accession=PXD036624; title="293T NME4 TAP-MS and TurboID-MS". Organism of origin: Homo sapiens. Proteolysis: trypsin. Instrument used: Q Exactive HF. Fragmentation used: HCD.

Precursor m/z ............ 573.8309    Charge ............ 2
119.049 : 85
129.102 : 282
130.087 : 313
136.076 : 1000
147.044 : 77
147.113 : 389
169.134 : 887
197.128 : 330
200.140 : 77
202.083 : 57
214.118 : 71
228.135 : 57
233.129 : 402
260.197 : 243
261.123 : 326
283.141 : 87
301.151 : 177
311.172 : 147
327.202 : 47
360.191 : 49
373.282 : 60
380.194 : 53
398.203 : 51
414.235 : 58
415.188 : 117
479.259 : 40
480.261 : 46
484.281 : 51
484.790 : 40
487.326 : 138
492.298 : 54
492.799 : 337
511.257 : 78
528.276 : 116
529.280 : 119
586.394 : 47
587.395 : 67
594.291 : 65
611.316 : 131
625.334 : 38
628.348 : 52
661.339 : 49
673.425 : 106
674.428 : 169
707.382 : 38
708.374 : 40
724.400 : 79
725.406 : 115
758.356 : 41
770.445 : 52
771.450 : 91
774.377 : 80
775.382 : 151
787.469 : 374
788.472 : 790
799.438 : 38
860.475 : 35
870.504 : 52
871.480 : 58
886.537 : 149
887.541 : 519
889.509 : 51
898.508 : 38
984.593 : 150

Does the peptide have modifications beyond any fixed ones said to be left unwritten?
No modifications to list.

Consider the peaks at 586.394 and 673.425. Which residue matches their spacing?
The spacing comes out at 87.031. That corresponds to serine (S), residue mass 87.032.

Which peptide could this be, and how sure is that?
YPVNSVNILK
Probability: 99%

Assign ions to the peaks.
[(129.102, "y1-18"), (130.087, "y1-17"), (136.076, "immonium Y"), (147.113, "y1"), (233.129, "a2"), (260.197, "y2"), (261.123, "b2"), (283.141, "internal VNS-18"), (301.151, "internal VNS"), (311.172, "internal PVN"), (327.202, "internal VNI"), (360.191, "b3"), (373.282, "y3"), (398.203, "internal PVNS"), (414.235, "internal SVNI"), (487.326, "y4"), (492.298, "y9^2"), (586.394, "y5"), (611.316, "internal PVNSVN"), (673.425, "y6"), (770.445, "y7-17"), (774.377, "b7"), (787.469, "y7"), (886.537, "y8")]

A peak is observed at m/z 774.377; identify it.
The ion observed at m/z 774.377 is b7. It represents the first 7 residues (YPVNSVN), charge 1+.

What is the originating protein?
T-complex protein 1 subunit alpha (TCP1, P17987), residues 190 to 199.

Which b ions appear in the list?
b2, b3 and b7.

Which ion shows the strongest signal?
What appears at m/z 136.076 is immonium Y, namely the immonium ion of tyrosine.